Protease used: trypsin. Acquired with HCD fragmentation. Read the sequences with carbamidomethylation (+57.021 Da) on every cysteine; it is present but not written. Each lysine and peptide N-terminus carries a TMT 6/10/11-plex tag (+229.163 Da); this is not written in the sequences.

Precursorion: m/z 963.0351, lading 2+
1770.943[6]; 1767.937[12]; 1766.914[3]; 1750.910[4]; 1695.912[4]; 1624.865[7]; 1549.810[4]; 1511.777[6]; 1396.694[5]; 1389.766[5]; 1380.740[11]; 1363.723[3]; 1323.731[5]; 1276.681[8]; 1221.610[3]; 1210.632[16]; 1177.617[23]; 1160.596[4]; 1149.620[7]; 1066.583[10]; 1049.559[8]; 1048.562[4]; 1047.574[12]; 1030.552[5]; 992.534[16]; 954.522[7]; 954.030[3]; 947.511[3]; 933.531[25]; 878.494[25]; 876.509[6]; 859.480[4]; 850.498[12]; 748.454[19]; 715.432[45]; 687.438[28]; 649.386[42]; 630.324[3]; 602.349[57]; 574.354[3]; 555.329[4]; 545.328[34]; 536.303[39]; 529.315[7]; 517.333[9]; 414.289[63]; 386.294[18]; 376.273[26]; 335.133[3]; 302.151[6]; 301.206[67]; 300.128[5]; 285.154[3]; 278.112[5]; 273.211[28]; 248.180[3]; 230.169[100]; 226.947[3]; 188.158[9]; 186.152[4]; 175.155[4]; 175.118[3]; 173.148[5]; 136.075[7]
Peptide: ALMGLYNGQVLCK
Chance of being right: 0.99
Mods: only the fixed ones; Chemical formula: C80[13C]8H147N19[15N]2O22S2; Calculated monoisotopic mass: 1924.0680 Da; Precursor error: -6.4 ppm; Explained intensity: 89%; Bonds covered: 12 of 12; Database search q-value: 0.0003; Observed mass: 1924.056 Da
Matched peaks: 136.075: immonium Y, 230.169: tag ion, 273.211: a1, 278.112: internal YN, 285.154: internal GQV, 300.128: internal NGQ, 301.206: b1, 302.151: internal LMG, 335.133: internal YNG, 376.273: y1, 386.294: a2, 414.289: b2, 517.333: a3, 536.303: y2, 545.328: b3, 574.354: a4, 602.349: b4, 649.386: y3, 687.438: a5, 715.432: b5, 748.454: y4, 850.498: a6, 859.480: y5-NH3, 876.509: y5, 878.494: b6, 933.531: y6, 954.030: precursor-H2O++, 954.522: precursor-NH3++, 992.534: b7, 1030.552: y7-NH3, 1047.574: y7, 1049.559: b8, 1149.620: a9, 1160.596: b9-NH3, 1177.617: b9, 1210.632: y8, 1276.681: b10, 1323.731: y9, 1363.723: y10-NH3, 1380.740: y10, 1389.766: b11, 1511.777: y11, 1624.865: y12